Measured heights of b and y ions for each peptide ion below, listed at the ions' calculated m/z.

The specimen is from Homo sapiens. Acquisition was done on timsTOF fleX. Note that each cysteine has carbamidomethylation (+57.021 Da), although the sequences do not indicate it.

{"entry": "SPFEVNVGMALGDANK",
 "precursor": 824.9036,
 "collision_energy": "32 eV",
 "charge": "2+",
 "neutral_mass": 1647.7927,
 "mz": [560.271, 876.424, 674.314, 773.383, 975.493, 688.362, 819.403, 461.203, 1317.614, 617.325, 1089.536, 332.193, 447.220, 1188.604, 1317.647, 1502.694, 1145.566, 504.241, 1032.482, 332.160, 830.404, 961.445],
 "intensity": [100, 100, 72, 71, 69, 68, 58, 56, 52, 49, 49, 44, 43, 38, 35, 35, 34, 22, 19, 17, 16, 15],
 "assignment": ["b5", "y9", "b6", "b7", "y10", "y7", "y8", "b4", "b13", "y6", "y11", "y3", "y4", "y12", "y13", "b15", "b11", "y5", "b10", "b3", "b8", "b9"]}

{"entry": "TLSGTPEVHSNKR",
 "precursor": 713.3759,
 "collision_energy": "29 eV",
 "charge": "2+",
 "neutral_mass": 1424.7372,
 "mz": [1211.613, 504.289, 966.512, 1124.581, 922.463, 460.240],
 "intensity": [100, 92, 91, 89, 81, 72],
 "assignment": ["y11", "y4", "y8", "y10", "b9", "b5"]}

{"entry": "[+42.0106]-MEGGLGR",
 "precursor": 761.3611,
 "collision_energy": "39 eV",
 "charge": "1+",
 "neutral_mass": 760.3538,
 "mz": [417.144, 530.228, 360.122, 303.101, 459.267],
 "intensity": [100, 89, 85, 43, 38],
 "assignment": ["b4", "b5", "b3", "b2", "y5"]}